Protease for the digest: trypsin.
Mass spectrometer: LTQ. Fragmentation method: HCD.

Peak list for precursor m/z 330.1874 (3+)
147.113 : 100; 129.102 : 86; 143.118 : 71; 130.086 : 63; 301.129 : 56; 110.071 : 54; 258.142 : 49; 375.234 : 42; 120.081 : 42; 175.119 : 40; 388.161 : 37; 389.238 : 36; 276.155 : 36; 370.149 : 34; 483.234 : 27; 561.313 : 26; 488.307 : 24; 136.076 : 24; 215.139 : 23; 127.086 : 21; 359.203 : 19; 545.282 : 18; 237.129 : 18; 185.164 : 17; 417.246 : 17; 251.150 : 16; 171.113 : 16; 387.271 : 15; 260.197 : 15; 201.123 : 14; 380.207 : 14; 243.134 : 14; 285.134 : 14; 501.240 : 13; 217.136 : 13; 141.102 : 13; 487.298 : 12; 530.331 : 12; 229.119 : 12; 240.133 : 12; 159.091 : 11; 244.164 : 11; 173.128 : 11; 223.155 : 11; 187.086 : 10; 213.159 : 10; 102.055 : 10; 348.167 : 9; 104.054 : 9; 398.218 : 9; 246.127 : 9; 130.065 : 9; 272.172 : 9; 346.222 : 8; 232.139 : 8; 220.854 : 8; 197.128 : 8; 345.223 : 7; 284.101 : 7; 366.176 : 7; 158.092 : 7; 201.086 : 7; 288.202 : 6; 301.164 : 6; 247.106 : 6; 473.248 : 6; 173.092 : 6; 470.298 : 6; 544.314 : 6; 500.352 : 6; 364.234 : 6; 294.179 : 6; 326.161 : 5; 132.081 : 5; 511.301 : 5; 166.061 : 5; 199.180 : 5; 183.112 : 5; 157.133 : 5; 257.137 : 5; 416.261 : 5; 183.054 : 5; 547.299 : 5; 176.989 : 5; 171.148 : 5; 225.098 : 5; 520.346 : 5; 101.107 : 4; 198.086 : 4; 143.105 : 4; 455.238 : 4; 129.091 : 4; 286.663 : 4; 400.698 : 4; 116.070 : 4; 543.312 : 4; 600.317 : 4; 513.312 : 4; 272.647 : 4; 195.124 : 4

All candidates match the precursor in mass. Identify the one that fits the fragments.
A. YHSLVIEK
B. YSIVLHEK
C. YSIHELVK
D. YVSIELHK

Candidate A. Totals of matched b and y ions: 9 for A, 2 for B, 3 for C and 1 for D.

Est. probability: 99%
Fragment assignments: y1 = 147.113; y2 = 276.155; y3 = 389.238; y3++ = 195.124; y4 = 488.307; b2 = 301.129; b3 = 388.161; b4 = 501.240; b5 = 600.317; y1-H2O = 129.102; y1-NH3 = 130.086; y2-H2O = 258.142; y4-H2O = 470.298; b3-H2O = 370.149; b4-H2O = 483.234; a4 = 473.248; imm. K = 101.107; imm. E = 102.055; imm. H = 110.071; imm. Y = 136.076